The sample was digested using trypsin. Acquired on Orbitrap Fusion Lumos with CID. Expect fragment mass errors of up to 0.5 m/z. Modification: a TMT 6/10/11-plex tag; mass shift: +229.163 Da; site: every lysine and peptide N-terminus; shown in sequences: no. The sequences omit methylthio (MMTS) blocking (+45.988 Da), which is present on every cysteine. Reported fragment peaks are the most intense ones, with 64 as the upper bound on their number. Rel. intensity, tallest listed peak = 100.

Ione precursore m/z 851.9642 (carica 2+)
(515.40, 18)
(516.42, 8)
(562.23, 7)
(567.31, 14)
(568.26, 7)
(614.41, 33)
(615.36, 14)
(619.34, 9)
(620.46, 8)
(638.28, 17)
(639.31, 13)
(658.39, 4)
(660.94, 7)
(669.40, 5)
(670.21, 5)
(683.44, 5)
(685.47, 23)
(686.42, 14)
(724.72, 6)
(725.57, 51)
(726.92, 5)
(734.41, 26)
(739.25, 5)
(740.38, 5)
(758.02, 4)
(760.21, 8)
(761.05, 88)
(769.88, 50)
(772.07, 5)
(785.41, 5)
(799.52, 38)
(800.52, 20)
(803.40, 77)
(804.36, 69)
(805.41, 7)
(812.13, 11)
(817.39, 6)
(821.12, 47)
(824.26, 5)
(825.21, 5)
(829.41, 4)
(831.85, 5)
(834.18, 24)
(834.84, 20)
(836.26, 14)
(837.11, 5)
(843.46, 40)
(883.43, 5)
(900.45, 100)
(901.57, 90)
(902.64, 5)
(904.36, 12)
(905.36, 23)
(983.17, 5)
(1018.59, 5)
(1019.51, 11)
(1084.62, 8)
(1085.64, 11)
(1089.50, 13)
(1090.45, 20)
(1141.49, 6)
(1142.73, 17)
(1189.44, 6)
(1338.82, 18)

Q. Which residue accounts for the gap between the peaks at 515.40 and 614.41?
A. The difference is 99.01, which corresponds to valine (V), residue mass 99.07.

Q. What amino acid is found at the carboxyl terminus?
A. Phenylalanine [F].

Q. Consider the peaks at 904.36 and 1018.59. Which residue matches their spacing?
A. The spacing of 114.23 matches asparagine (N), whose residue mass is 114.04.

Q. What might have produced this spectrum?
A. VSVVANTPSGPVEAF
ID confidence: 99%

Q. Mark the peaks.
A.
b3+ 515.40
b3+ iso1 516.42
y5+ 562.23
b4+ 614.41
b4+ iso1 615.36
y6+ 619.34
b5+ 685.47
y8-H2O+ 785.41
b6+ 799.52
b6+ iso1 800.52
y8+ 803.40
b7-NH3+ 883.43
b7+ 900.45
y9+ 904.36
y10+ 1018.59
b9+ 1084.62
y11+ 1089.50